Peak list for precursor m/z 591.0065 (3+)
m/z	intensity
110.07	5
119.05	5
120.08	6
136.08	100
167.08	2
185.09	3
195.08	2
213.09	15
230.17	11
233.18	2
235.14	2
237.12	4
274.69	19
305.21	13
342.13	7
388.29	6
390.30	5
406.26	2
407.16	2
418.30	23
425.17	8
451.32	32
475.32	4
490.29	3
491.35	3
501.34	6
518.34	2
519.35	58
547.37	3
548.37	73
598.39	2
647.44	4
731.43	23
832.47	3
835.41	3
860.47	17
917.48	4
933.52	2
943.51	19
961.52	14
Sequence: [TMTpro]-LTPDETYVPK[TMTpro]
Posterior probability: 0.99
Mods: a TMTpro tag on the N-terminus and a TMTpro tag on K10
Molecular formula: C69[13C]14H133N13[15N]4O24
Precursor error: -4.7 ppm
Share of listed intensity explained: 85%
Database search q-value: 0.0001
From protein: Albumin (ALB, P02769)
Protein's organism: Bos taurus
Measured neutral mass: 1769.998 Da
Order not shown by the fragments: P3-D4
Ions assigned: 451.32 [y1], 548.37 [y2], 274.69 [y2^2], 647.44 [y3], 418.30 [b1], 519.35 [b2], 731.43 [b4], 860.47 [b5], 961.52 [b6], 501.34 [b2-H2O], 598.39 [b3-H2O], 943.51 [b6-H2O], 390.30 [a1], 491.35 [a2], 832.47 [a5], 933.52 [a6], 185.09 [int(PD-CO)], 213.09 [int(PD)], 342.13 [int(PDE)], 136.08 [immonium Y], 305.21 [cleaved tag]

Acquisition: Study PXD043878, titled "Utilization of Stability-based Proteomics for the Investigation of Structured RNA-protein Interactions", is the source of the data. The sample analysed here came from Homo sapiens. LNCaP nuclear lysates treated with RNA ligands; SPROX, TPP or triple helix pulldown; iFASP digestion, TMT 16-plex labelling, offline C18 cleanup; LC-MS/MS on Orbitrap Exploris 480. The sample: strain: LNCaP; material: nuclear lysate. The protease used was trypsin. For these measurements the instrument was Orbitrap Exploris 480 and fragmentation was done by HCD.